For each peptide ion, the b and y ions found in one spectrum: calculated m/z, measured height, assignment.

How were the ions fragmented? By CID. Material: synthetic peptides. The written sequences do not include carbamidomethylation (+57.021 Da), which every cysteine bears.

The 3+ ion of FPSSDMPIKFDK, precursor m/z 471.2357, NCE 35
[147.113,2] [y1] [245.128,14] [b2] [332.160,1] [b3] [374.224,6] [y6(2+)] [409.208,3] [y3]
[439.744,34] [y7(2+)] [497.257,2] [y8(2+)] [534.219,19] [b5] [537.303,2] [y4] [540.773,7] [y9(2+)]
[575.784,8] [b10(2+)] [584.289,100] [y10(2+)] [633.297,74] [b11(2+)] [650.387,2] [y5] [665.260,3] [b6]
[747.440,7] [y6] [878.480,2] [y7]

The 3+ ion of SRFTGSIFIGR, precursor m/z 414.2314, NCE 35
[173.116,3] [y3(2+)] [175.119,4] [y1] [232.140,33] [y2] [246.650,47] [y4(2+)] [303.192,14] [y5(2+)]
[318.659,5] [b6(2+)] [345.224,42] [y3] [346.708,7] [y6(2+)] [375.219,64] [y7(2+)] [425.743,3] [y8(2+)]
[448.735,27] [b8(2+)] [492.293,100] [y4] [505.277,21] [b9(2+)] [549.278,2] [b5] [605.377,3] [y5]
[636.310,14] [b6] [749.394,19] [b7] [896.462,2] [b8]

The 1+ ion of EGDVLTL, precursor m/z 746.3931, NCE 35
[233.150,2] [y2] [302.098,4] [b3] [346.234,5] [y3] [401.167,12] [b4] [445.302,5] [y4]
[514.251,94] [b5] [560.329,5] [y5] [615.298,100] [b6] [617.350,3] [y6]

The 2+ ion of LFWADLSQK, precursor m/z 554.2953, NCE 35
[261.160,25] [b2] [362.203,8] [y3] [424.219,16] [y7(2+)] [447.239,9] [b3] [475.287,4] [y4]
[497.753,6] [y8(2+)] [518.276,7] [b4] [590.314,12] [y5] [633.303,3] [b5] [661.352,24] [y6]
[746.387,7] [b6] [833.419,1] [b7] [847.431,100] [y7] [961.478,2] [b8] [994.499,2] [y8]

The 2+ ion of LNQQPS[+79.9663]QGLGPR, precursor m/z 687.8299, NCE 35
[228.134,4] [b2] [272.172,4] [y2] [314.182,13] [y6(2+)] [329.193,24] [y3] [356.193,18] [b3]
[397.681,2] [y7(2+)] [442.277,5] [y4] [446.208,8] [y8(2+)] [484.251,46] [b4] [499.299,29] [y5]
[510.237,5] [y9(2+)] [574.266,20] [y10(2+)] [581.304,9] [b5] [627.357,15] [y6] [631.288,9] [y11(2+)]
[794.356,23] [y7] [891.408,100] [y8] [933.383,2] [b8] [1019.467,3] [y9] [1046.467,3] [b9]
[1103.488,1] [b10] [1147.526,3] [y10]